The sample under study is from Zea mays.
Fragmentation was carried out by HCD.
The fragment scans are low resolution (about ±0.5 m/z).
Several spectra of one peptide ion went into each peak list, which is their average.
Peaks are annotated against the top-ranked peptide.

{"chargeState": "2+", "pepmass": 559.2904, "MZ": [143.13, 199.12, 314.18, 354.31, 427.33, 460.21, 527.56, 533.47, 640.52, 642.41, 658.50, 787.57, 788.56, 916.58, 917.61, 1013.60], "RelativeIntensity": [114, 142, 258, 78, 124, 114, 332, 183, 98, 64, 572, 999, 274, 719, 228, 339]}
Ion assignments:
y6	658.50
y7	787.57
y8	916.58
b4	460.21
y6-H2O	640.52
b3-NH3	314.18
y7 M+1	788.56
y8 M+1	917.61
Proposed peptides:
#1 NSEEEIVAVK (90%)
Mods: none; Elemental formula: C47H80N12O19; Share of listed intensity explained: 70%; Cleavages seen: 3 of 9; Residues the ladder does not order: N1-S2, E5-K10